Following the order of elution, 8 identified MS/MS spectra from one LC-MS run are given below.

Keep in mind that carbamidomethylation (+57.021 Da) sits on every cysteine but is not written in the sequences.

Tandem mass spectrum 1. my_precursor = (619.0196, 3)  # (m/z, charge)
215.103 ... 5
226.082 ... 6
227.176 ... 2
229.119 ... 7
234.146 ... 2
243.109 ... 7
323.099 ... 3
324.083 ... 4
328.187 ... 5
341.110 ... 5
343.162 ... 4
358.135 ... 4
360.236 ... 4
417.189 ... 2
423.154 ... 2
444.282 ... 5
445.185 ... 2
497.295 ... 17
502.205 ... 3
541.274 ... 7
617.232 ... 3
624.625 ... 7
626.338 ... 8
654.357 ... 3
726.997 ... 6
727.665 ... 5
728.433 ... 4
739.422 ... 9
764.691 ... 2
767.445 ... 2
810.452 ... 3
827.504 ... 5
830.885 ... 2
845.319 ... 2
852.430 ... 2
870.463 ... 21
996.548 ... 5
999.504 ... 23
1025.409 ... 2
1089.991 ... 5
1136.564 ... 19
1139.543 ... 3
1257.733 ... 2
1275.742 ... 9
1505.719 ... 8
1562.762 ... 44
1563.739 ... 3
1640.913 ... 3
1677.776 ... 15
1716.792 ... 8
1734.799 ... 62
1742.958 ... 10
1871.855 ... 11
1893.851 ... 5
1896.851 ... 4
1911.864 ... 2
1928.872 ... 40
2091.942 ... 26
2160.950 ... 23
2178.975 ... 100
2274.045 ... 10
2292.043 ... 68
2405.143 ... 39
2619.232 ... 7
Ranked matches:
* ITDIHPHTIVGNLPISK | 0.90
Formula: C84H139N23O24 | Theoretical neutral mass: 1854.0363 Da
Fragment assignments:
mz,ion
234.146,y2
444.282,y4
728.433,y7
827.504,y8
1257.733,y12-H2O
1275.742,y12
1640.913,y15
Further peaks fit a co-eluting peptide: DINQDVLISYGHGDGGGGPTHEMLEHGKR (5+), giving b2 229.119, b3 343.162, y3 360.236, y4 497.295, y5 626.338, y6 739.422, y7 870.463, y8 999.504, y9 1136.564, y15 1562.762, y16 1677.776, y17 1734.799, y18 1871.855, y19 1928.872, y20 2091.942, y21 2178.975, y23 2405.143, y25 2619.232

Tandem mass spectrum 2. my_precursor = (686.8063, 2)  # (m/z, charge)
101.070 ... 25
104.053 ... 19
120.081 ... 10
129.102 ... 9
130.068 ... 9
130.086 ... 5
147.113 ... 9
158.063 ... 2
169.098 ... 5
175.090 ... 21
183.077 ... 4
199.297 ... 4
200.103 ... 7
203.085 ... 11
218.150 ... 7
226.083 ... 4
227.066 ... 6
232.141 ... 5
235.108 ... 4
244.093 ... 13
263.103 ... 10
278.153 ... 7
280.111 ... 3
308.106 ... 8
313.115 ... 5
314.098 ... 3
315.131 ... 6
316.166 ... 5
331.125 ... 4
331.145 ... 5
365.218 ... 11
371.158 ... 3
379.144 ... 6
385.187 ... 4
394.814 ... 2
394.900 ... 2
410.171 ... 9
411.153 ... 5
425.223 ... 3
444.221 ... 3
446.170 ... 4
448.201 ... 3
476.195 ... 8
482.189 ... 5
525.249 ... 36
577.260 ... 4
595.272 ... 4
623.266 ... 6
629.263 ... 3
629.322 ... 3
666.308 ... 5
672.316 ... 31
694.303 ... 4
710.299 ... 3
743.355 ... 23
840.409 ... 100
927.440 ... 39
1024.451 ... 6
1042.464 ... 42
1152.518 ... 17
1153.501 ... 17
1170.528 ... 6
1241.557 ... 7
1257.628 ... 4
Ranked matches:
* MAQDSPAFCFAK | 0.99
Formula: C60H89N15O18S2 | Theoretical neutral mass: 1371.5951 Da
Fragment assignments:
mz,ion
101.070,Imm-Q
104.053,Imm-M
120.081,Imm-F
129.102,y1-H2O
130.086,y1-NH3
147.113,y1
169.098,PA internal
175.090,a2
200.103,AQ internal
203.085,b2
218.150,y2
244.093,QD internal
280.111,FC-CO internal
308.106,FC internal
313.115,QDS-H2O internal
315.131,AQD internal
316.166,PAF internal
331.125,QDS internal
331.145,b3
365.218,y3
371.158,DSPA internal
379.144,AFC internal
446.170,b4
476.195,PAFC internal
525.249,y4
623.266,PAFCF internal
672.316,y5
694.303,PAFCFA internal
743.355,y6
840.409,y7
927.440,y8
1024.451,y9-H2O
1042.464,y9
1152.518,y10-H2O
1153.501,y10-NH3
1170.528,y10
1241.557,y11

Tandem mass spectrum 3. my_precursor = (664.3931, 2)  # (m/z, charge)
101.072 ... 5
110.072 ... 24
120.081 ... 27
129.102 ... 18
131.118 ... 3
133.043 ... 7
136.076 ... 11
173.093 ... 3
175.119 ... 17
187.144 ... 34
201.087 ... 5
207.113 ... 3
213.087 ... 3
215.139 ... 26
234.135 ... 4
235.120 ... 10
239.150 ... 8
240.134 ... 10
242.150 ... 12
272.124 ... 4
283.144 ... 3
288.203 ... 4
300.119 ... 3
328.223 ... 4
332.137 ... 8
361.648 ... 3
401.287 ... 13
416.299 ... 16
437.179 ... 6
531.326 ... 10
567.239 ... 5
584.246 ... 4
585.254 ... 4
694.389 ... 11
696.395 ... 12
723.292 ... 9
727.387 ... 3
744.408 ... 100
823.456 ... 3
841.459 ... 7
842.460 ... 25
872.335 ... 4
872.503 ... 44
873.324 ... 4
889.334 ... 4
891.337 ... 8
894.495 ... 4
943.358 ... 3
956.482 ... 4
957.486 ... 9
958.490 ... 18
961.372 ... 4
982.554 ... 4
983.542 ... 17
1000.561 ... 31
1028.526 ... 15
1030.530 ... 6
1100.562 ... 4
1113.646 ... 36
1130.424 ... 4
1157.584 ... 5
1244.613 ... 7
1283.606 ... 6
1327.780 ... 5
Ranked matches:
* TIIQKPMDLLR | 0.99
Formula: C59H106N16O16S | Theoretical neutral mass: 1326.7693 Da
Fragment assignments:
mz,ion
101.072,Imm-Q
175.119,y1
187.144,a2
215.139,b2
242.150,IQ internal
288.203,y2
328.223,b3
401.287,y3
727.387,y6-NH3
744.408,y6
872.503,y7
982.554,y8-H2O
983.542,y8-NH3
1000.561,y8
1113.646,y9
1327.780,p

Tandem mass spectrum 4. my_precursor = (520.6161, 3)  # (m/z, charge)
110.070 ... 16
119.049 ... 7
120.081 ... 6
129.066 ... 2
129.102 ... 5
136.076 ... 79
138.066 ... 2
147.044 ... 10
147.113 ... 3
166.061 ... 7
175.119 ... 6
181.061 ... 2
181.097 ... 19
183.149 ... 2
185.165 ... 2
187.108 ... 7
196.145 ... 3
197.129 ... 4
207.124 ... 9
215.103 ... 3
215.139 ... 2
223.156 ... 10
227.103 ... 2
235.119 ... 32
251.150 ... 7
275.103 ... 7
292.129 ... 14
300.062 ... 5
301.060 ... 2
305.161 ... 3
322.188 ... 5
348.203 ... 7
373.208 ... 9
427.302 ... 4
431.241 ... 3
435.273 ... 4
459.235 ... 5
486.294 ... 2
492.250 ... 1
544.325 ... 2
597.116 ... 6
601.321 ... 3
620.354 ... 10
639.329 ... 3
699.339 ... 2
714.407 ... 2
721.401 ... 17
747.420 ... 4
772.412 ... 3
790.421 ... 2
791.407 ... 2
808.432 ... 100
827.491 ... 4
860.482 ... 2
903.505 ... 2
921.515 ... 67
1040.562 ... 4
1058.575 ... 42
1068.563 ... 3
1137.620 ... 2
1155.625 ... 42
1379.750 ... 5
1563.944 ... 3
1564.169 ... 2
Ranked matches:
* YQIPHISTGQIFR | 0.99
Formula: C72H110N20O19 | Theoretical neutral mass: 1558.8256 Da
Fragment assignments:
mz,ion
110.070,Imm-H
120.081,Imm-F
136.076,Imm-Y
175.119,y1
207.124,PH-CO internal
223.156,HI-CO internal
235.119,PH internal
251.150,HI internal
275.103,b2-NH3
292.129,b2
305.161,y2-NH3
322.188,y2
348.203,IPH internal
435.273,y3
620.354,y5
639.329,b5
721.401,y6
790.421,y7-H2O
791.407,y7-NH3
808.432,y7
903.505,y8-H2O
921.515,y8
1040.562,y9-H2O
1058.575,y9
1137.620,y10-H2O
1155.625,y10
1379.750,y12-NH3

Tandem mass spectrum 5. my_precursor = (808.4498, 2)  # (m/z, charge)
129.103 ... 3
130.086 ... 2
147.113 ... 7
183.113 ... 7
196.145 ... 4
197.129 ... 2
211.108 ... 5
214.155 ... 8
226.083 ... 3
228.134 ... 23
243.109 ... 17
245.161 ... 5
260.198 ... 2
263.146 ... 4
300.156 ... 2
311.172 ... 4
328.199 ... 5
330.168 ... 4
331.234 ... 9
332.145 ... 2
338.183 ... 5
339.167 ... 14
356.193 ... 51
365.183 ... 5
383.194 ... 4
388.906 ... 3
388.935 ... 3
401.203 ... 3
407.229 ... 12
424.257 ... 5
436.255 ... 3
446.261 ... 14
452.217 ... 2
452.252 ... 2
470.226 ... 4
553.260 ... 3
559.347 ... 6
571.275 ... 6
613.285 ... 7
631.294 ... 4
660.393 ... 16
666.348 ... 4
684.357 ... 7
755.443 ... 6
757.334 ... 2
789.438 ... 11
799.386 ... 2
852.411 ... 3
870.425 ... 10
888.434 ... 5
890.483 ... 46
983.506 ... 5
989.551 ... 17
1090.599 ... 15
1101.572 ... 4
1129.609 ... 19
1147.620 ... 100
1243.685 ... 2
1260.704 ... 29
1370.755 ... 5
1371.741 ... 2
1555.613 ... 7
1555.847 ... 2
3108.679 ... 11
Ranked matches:
* LNQIGTVTETIDAIK | 0.99
Formula: C70H122N18O25 | Theoretical neutral mass: 1614.8829 Da
Fragment assignments:
mz,ion
129.103,y1-H2O
130.086,y1-NH3
147.113,y1
211.108,b2-NH3
228.134,b2
243.109,NQ internal
260.198,y2
300.156,IDA internal
328.199,a3
330.168,VTE internal
331.234,y3
332.145,TET internal
338.183,b3-H2O
339.167,b3-NH3
356.193,b3
401.203,TIDA internal
446.261,y4
452.252,b4-NH3
559.347,y5
660.393,y6
789.438,y7
890.483,y8
989.551,y9
1090.599,y10
1129.609,y11-H2O
1147.620,y11
1243.685,y12-NH3
1260.704,y12
1370.755,y13-H2O
1371.741,y13-NH3

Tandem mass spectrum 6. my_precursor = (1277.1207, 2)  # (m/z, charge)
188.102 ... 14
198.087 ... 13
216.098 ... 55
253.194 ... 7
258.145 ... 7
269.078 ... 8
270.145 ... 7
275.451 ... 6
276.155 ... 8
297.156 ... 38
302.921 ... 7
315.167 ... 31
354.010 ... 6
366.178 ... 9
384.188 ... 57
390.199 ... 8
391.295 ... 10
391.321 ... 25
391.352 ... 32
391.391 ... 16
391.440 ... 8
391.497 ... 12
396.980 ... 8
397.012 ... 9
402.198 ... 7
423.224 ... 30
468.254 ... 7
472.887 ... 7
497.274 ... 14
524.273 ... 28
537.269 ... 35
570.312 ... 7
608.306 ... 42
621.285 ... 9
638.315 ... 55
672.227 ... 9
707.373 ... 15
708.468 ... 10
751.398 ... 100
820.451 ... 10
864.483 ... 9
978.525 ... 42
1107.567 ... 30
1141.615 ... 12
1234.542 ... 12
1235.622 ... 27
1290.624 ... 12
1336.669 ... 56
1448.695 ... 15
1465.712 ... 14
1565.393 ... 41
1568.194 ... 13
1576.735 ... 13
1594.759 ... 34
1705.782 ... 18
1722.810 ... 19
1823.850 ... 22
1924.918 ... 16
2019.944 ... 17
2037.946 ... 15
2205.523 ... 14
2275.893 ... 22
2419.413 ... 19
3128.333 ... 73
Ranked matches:
* NTVSINTTQEETQENILNTFEK | 0.99
Formula: C107H173N29O43 | Theoretical neutral mass: 2552.2242 Da
Fragment assignments:
mz,ion
188.102,a2
198.087,b2-H2O
216.098,b2
258.145,y2-H2O
276.155,y2
297.156,b3-H2O
315.167,b3
384.188,b4-H2O
402.198,b4
423.224,y3
497.274,b5-H2O
524.273,y4
621.285,y5-NH3
638.315,y5
751.398,y6
864.483,y7
978.525,y8
1107.567,y9
1235.622,y10
1336.669,y11
1448.695,y12-NH3
1465.712,y12
1576.735,y13-H2O
1594.759,y13
1705.782,y14-NH3
1722.810,y14
1823.850,y15
1924.918,y16

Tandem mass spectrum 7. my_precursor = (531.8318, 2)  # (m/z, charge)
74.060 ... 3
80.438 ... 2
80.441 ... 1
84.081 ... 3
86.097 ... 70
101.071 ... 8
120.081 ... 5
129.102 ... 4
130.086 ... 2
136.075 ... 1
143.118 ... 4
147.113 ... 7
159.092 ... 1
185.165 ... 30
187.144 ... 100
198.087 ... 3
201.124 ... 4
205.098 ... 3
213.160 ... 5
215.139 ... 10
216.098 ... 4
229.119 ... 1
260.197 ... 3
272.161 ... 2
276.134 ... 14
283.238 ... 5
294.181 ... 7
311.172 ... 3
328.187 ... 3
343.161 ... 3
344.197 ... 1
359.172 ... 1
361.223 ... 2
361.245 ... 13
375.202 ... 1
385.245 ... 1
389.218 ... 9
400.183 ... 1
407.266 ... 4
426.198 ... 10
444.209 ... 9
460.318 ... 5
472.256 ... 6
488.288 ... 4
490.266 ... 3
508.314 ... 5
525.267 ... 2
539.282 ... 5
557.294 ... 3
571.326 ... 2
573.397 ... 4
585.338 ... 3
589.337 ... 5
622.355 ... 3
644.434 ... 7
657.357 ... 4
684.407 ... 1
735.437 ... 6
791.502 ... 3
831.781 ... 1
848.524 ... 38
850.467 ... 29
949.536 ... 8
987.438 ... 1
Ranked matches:
* TIGFALVTLK | 0.99
Formula: C51H87N11O13 | Theoretical neutral mass: 1061.6485 Da
Fragment assignments:
mz,ion
74.060,a1
84.081,Imm-K-NH3
86.097,Imm-L/I
120.081,Imm-F
129.102,y1-H2O
130.086,y1-NH3
147.113,y1
187.144,a2
201.124,VT internal
205.098,GF internal
215.139,b2
260.197,y2
272.161,b3
276.134,GFA internal
361.245,y3
385.245,ALVT internal
389.218,IGFA internal
460.318,y4
472.256,b5-H2O
490.266,b5
573.397,y5
585.338,b6-H2O
644.434,y6
684.407,b7-H2O
791.502,y7
848.524,y8
Further peaks fit a co-eluting peptide: IVDINTLFK (2+), giving b2 213.160, y2 294.181, b3 328.187, y3 407.266, y4 508.314, y5 622.355, y6 735.437, y7 850.467, y8 949.536

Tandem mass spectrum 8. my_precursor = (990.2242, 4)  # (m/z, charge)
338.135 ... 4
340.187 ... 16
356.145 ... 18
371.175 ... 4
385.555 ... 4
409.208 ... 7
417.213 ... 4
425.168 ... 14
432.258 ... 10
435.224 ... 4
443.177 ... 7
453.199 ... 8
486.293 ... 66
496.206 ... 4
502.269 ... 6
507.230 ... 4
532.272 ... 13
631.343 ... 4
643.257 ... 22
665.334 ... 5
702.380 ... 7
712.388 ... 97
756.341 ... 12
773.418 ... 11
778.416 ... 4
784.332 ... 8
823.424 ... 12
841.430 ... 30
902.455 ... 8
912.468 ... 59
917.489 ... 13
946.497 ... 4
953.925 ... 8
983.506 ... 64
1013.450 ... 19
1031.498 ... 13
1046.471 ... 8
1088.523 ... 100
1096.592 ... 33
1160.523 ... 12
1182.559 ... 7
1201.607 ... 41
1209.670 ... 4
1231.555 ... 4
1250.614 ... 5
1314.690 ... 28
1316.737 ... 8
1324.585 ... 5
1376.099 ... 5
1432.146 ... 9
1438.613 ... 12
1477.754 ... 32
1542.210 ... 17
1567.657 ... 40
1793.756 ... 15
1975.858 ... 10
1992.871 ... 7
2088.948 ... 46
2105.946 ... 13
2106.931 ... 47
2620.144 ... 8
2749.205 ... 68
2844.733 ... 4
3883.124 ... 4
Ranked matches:
* KDDTHTESVFYDEPEISLPEESAEILAAEPEPEIK | 0.90
Formula: C174H265N39O66 | Theoretical neutral mass: 3956.8579 Da
Fragment assignments:
mz,ion
338.135,EPE-H2O internal
340.187,PEI internal
356.145,EPE internal
443.177,b4-NH3
453.199,EPEP internal
486.293,y4
507.230,b9^2
643.257,PEESAE internal
712.388,y6
784.332,b13^2
823.424,y7-H2O
841.430,y7
912.468,y8
953.925,b16^2
983.506,y9
1013.450,b9
1096.592,y10
1160.523,b10
1209.670,y11
1231.555,b21^2
1438.613,b12
1567.657,b13
1793.756,b15
1975.858,b17-H2O
2088.948,b18-H2O
2620.144,b23
2749.205,b24
Further peaks fit a co-eluting peptide: MVSALYLIGEEAAVNEAAK (2+), giving b5 502.269, y5 532.272, y6 631.343, b6 665.334, y7 702.380, y8 773.418, b7 778.416, y9 902.455, y10 1031.498, y11 1088.523, y12 1201.607, y13 1314.690, y14 1477.754

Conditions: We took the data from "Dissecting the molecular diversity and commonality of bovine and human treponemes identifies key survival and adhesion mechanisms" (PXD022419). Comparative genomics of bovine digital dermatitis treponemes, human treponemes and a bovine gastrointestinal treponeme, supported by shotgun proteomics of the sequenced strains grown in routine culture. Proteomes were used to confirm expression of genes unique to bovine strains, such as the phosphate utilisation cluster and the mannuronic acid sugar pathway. The sample: organism: Treponema phagedenis; material: cell pellet. The peptides come from proteins digested with trypsin. Source instrument: Q Exactive.